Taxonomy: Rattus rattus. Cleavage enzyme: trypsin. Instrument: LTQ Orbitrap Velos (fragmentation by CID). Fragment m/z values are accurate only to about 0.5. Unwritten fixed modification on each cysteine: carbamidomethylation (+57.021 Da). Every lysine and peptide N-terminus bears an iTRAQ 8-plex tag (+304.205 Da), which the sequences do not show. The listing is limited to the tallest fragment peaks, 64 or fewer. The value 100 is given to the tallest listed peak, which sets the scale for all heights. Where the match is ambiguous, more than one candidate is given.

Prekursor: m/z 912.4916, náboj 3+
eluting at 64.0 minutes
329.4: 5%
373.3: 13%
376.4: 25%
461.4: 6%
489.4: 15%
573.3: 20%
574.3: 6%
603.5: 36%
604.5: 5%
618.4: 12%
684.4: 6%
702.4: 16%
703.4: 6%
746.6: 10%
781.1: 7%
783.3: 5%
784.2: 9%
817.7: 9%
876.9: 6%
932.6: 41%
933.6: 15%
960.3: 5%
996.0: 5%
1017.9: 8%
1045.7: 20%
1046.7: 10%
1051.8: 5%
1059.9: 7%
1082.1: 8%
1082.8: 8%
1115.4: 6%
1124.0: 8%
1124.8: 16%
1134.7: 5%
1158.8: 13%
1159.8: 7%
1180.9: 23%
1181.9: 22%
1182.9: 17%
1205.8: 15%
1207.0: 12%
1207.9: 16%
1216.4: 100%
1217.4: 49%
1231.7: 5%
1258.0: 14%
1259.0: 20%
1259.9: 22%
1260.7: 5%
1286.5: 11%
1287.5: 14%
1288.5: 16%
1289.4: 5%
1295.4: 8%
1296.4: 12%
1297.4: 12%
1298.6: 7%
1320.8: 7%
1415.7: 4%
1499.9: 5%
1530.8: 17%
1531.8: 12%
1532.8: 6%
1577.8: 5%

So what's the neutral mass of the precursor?
In daltons, 2734.453, from (m/z − 1.00728) × 3.

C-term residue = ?
R, arginine.

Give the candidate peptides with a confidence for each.
AIEQADLLQEDAKEAETPR
Confidence in the match: confident, 99%

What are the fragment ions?
373.3 [y3], 573.3 [y5], 702.4 [y6], 1134.7 [y7], 1205.8 [y8], 603.5 [y8^2+], 1320.8 [y9], 1577.8 [y11], 960.3 [y14^2+], 1059.9 [y16^2+], 1124.0 [y17^2+], 1180.9 [y18^2+], 376.4 [b1], 489.4 [b2], 618.4 [b3], 746.6 [b4], 817.7 [b5], 932.6 [b6], 1045.7 [b7], 1158.8 [b8], 1415.7 [b10], 1530.8 [b11], 1017.9 [b13^2+], 1082.1 [b14^2+], 684.4 [y6-H2O], 461.4 [a2], 574.3 [y5 13C], 703.4 [y6 13C], 933.6 [b6 13C], 1046.7 [b7 13C], 1159.8 [b8 13C], 1531.8 [b11 13C]

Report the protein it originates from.
AP complex subunit sigma (Ap1s2, A0A8I5ZVG9, Rattus norvegicus), residues 133 to 151.

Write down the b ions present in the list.
b1, b2, b3, b4, b5, b6, b7, b8, b10, b11, b13 and b14.